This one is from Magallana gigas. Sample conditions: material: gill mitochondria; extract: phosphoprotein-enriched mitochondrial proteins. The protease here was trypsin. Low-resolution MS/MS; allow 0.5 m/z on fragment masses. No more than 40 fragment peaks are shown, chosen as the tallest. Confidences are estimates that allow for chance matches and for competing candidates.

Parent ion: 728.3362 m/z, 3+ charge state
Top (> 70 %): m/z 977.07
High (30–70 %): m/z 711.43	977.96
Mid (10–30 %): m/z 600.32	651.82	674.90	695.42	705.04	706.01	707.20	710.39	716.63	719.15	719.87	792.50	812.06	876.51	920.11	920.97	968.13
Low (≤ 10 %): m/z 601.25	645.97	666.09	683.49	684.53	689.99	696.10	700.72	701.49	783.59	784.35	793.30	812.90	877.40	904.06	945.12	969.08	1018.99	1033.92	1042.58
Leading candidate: VMNSEGEM(+15.99)TEKSEDPKIDK
Conf.: 99%
Modifications: oxidation on M8; Precursor mass error: +4.5 ppm; Backbone bonds with an ion: 7 of 18; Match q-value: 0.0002; Measured neutral mass: 2181.987 Da; Residues the ladder does not order: G6-D14, P15-D18
Fragment ions: y5+ 600.32, y14++ 812.06, y15++ 876.51, y16++ 920.11, y17++ 977.07, y17+++ 651.82, y18+++ 695.42, b14++ 792.50, b18++ 1018.99, y18++ or y9-NH3+ 1042.58